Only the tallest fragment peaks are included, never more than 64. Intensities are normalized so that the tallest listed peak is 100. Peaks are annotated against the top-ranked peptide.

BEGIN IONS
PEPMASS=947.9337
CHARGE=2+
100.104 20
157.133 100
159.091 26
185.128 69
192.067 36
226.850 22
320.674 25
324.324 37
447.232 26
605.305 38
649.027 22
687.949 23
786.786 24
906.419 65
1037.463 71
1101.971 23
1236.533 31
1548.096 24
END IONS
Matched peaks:
447.232 y3 +NWK
605.305 y5 +SA
906.419 y8 +TEA
1037.463 y9 +M
185.128 b2 +AL
157.133 a2
159.091 imm. W
Top candidate: ALSDGNTAQMTEASANWK (confidence 90%)
Molecular formula: C78H123N23O30S; Monoisotopic mass: 1893.8527 Da; Matched intensity: 58%; Backbone bonds with an ion: 5 of 17; Species: Bacillus subtilis; Observed mass: 1893.853 Da; Residues the ladder does not order: A1-L2, S3-Q9, T11-A13, S14-A15, N16-K18

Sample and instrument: Sample from Bacillus subtilis subsp. subtilis str. 168. Sample conditions: strain: 168. Proteins were cut into peptides with trypsin. Instrument for these spectra: Q Exactive.